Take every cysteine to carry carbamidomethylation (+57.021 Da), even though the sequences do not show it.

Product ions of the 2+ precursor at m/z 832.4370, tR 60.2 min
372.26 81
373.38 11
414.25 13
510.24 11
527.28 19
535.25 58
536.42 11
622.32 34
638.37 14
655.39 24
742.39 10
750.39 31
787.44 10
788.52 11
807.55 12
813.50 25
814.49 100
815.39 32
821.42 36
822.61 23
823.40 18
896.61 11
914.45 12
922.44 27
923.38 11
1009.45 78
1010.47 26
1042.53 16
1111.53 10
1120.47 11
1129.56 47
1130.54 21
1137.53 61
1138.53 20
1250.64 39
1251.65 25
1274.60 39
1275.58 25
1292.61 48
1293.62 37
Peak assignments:
y3	372.26
y4	535.25
y5	622.32
y6	750.39
y7	821.42
y8	922.44
y9	1009.45
y10	1137.53
y11	1250.64
b4	414.25
b5	527.28
b6	655.39
b7	742.39
b9	914.45
b10	1042.53
b11	1129.56
b12	1292.61
y10-NH3	1120.47
b5-NH3	510.24
b6-NH3	638.37
b11-H2O	1111.53
b12-H2O	1274.60
y3 13C	373.38
y4 13C	536.42
y7 13C	822.61
y8 13C	923.38
y9 13C	1010.47
b11 13C	1130.54
y10 13C	1138.53
y11 13C	1251.65
b12 13C	1293.62
Candidate sequences:
1) VTNVLQSTAQSYPQK, high, 99%
Modified residues: none
Formula: C72H118N20O25
Calculated mass: 1662.8577 Da
Precursor error: +1.0 ppm

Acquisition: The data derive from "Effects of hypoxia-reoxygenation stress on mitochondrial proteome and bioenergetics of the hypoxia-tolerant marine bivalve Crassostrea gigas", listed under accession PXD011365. The sample under study is from Magallana gigas. Recorded for this sample: material: gill mitochondria; extract: phosphoprotein-enriched mitochondrial proteins. Proteolysis: trypsin. Fragmented using CID. Expect fragment mass errors of up to 0.5 m/z.